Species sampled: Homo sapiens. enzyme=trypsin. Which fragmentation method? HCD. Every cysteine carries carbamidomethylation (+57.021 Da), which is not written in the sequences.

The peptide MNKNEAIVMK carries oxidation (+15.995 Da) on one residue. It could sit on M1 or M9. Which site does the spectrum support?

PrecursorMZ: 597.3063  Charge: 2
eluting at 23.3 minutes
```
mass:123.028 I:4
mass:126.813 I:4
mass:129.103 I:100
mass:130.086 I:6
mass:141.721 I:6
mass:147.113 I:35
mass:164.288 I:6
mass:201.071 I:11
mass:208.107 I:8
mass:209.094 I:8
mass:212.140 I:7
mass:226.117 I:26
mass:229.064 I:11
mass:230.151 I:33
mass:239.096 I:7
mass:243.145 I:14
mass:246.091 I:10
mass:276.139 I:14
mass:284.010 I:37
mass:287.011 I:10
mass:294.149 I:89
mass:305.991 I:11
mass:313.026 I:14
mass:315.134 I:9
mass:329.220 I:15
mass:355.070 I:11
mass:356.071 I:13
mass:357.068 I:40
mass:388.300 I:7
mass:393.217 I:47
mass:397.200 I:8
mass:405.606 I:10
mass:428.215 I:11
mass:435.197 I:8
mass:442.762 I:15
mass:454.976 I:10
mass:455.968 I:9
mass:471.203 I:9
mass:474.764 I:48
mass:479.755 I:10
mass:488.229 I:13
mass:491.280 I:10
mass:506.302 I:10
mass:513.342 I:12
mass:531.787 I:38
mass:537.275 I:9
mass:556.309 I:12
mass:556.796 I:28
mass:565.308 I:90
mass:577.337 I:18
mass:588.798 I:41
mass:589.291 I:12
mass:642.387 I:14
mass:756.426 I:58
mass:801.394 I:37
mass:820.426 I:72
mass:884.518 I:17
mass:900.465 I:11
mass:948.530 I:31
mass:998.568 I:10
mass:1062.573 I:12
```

M9 is the site: MNKNEAIVM(+15.99)K. The observation of y2 at 294.149, y8^2+ at 474.764 and y7 at 820.426 is consistent with M9 and inconsistent with M1.

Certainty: confident
Fragment annotation: 147.11 [y1], 294.15 [y2], 393.22 [y3], 506.30 [y4], 577.34 [y5], 820.43 [y7], 948.53 [y8], 474.76 [y8^2+], 1062.57 [y9], 531.79 [y9^2+], 246.09 [b2], 488.23 [b4], 801.39 [b7], 900.47 [b8], 129.10 [y1-H2O], 130.09 [y1-NH3], 230.15 [y2-CH4SO], 276.14 [y2-H2O], 329.22 [y3-CH4SO], 513.34 [y5-CH4SO], 642.39 [y6-CH4SO], 756.43 [y7-CH4SO], 884.52 [y8-CH4SO], 442.76 [y8-CH4SO^2+], 998.57 [y9-CH4SO], 229.06 [b2-NH3], 471.20 [b4-NH3], 565.31 [precursor-CH4SO^2+], 588.80 [precursor-NH3^2+], 243.15 [internal NK], 428.22 [internal NEAI]